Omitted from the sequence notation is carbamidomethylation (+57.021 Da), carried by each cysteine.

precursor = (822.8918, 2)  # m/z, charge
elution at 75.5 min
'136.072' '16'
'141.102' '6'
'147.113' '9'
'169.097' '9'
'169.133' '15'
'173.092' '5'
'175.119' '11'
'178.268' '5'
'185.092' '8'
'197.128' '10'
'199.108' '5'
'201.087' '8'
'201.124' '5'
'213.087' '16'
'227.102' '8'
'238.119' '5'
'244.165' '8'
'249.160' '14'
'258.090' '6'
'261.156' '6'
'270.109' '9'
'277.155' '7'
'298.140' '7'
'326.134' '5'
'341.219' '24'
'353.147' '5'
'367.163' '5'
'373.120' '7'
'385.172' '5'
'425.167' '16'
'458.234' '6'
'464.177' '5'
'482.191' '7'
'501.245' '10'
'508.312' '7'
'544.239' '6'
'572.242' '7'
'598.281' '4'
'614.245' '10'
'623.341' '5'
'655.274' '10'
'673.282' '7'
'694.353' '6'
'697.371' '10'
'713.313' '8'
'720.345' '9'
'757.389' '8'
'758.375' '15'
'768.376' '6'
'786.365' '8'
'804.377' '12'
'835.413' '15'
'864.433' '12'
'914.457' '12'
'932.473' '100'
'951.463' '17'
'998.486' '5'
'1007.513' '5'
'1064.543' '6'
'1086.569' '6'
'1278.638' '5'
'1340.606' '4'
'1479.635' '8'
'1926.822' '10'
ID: DPGTENVPPDDFTLK
Conf.: secure
Share of listed intensity explained: 41%
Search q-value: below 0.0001
Fragment assignments:
147.11,y1
185.09,a2
213.09,b2
270.11,b3
353.15,b4-H2O
385.17,int(PGTE)
425.17,int(PPDD)
458.23,y8-NH3++
482.19,b5-H2O
508.31,y4
598.28,int(PGTENV)
614.25,b6
623.34,y5
673.28,int(PPDDFT)
713.31,b7
720.35,y6-H2O
835.41,y7
914.46,y8-H2O
932.47,y8

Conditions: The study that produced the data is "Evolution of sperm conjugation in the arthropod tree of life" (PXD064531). Experimental condition: organism: Cuerna striata; material: spermatostyles (pooled from several males); extract: SDS-PAGE gel slice, in-gel tryptic digest; fraction: gel slice 2. Digested with trypsin. Measurements were performed with Orbitrap Fusion Lumos as the instrument.